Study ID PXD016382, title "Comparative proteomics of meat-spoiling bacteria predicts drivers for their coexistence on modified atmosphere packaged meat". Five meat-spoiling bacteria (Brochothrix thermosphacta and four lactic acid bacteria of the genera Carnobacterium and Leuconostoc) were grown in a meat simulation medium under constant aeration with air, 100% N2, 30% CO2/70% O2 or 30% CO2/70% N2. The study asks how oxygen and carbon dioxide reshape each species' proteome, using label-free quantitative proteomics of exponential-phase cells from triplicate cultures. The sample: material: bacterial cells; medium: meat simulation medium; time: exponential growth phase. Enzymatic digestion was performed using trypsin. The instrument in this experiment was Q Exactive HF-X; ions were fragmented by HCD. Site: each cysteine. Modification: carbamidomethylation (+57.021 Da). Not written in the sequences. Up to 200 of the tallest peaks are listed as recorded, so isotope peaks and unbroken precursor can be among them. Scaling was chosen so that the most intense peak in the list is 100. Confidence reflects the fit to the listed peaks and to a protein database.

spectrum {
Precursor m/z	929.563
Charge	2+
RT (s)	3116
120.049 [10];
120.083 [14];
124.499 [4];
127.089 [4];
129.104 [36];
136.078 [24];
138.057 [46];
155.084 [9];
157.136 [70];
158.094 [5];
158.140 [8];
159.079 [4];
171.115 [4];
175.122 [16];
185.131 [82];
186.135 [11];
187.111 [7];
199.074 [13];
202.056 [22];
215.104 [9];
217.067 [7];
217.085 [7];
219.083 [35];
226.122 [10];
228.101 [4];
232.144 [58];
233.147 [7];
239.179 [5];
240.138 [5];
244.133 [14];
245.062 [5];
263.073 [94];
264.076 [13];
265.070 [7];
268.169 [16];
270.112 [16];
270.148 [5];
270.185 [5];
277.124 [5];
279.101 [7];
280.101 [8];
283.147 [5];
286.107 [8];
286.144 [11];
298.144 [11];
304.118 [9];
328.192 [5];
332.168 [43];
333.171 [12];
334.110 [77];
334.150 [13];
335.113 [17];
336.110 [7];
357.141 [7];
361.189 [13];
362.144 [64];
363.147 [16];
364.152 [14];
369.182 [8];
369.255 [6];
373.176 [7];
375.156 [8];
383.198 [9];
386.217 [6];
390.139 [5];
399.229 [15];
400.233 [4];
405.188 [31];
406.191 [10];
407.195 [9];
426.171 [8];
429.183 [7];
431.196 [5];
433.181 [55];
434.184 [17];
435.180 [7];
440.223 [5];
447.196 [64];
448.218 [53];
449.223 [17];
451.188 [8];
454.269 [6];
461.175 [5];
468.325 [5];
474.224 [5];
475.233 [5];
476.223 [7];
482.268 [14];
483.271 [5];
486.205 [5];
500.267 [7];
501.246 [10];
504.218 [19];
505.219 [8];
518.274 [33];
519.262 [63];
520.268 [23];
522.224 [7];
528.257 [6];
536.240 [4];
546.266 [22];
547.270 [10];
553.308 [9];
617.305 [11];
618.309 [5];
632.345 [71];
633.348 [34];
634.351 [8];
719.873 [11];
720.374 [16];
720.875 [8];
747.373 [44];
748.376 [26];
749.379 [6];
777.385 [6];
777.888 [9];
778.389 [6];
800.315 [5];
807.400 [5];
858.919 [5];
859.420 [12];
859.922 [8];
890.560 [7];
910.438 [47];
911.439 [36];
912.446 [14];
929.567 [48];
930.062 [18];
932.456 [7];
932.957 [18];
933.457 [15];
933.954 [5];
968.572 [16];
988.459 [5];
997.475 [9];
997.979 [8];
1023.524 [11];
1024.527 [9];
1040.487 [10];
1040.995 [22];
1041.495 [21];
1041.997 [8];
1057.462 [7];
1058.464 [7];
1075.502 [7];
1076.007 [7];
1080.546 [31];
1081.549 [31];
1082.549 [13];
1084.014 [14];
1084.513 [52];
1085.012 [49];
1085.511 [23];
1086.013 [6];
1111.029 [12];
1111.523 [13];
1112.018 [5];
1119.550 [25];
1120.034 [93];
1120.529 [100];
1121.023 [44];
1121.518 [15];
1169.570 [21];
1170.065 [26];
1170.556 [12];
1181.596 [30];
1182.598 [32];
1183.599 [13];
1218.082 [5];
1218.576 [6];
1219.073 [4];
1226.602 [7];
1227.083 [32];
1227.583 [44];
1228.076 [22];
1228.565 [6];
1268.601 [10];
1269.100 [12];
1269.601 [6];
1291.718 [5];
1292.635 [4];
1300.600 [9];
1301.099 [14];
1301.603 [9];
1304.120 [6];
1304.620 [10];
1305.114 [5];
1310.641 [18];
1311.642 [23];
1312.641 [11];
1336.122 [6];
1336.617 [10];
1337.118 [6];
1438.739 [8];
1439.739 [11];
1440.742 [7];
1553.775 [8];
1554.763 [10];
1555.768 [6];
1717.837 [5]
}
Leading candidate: LGVVVVSHVPQIAEGVVR (60%)
Fragment assignments: y1-NH3 at 158.094, b2 at 171.115, y1 at 175.122, b3 at 270.185, b4 at 369.255, b5 at 468.325, b9 at 890.560, y12 at 1291.718